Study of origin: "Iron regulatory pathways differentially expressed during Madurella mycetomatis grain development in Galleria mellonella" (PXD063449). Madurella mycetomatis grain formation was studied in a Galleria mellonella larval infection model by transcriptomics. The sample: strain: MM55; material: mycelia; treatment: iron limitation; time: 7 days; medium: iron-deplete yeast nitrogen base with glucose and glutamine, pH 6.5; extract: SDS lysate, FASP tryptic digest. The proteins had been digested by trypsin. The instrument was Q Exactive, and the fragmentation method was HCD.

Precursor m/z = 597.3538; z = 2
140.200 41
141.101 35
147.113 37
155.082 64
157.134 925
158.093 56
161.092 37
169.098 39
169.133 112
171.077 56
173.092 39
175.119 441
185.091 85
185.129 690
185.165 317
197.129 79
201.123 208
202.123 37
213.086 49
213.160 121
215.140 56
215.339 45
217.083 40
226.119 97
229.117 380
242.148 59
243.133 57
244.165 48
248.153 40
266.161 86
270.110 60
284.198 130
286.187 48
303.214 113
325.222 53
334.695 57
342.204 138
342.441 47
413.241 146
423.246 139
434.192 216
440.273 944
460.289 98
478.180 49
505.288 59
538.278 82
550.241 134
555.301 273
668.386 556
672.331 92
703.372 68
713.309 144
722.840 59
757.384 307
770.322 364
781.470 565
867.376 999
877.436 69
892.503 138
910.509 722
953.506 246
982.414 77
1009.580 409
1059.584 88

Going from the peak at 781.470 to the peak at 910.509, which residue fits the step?
The spacing comes out at 129.039. That corresponds to glutamate (E), residue mass 129.043.

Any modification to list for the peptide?
None.

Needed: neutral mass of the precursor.
Take the m/z, subtract 1.00728, multiply what remains by 2, and you get 1192.693 Da.

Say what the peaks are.
y(1) 175.119
y(2) 303.214
y(3) 440.273
y(4) 555.301
y(5) 668.386
y(5)(2+) 334.695
y(6) 781.470
y(7) 910.509
y(8) 1009.580
y(8)(2+) 505.288
b(2) 185.129
b(3) 284.198
b(4) 413.241
y(1)-NH3 158.093
y(2)-NH3 286.187
y(3)-NH3 423.246
y(4)-NH3 538.278
y(7)-H2O 892.503
a(2) 157.134
int IV-CO 185.165
int VE-CO 201.123
int IV 213.160
int EI-CO 215.140
int VE 229.117
int EI 243.133
int HK 266.161
int IVE 342.204

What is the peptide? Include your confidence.
AIVEIIDHKR
Conf.: 0.99

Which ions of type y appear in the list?
y1, y2, y3, y4, y5, y6, y7 and y8.

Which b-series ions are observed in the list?
b2, b3 and b4.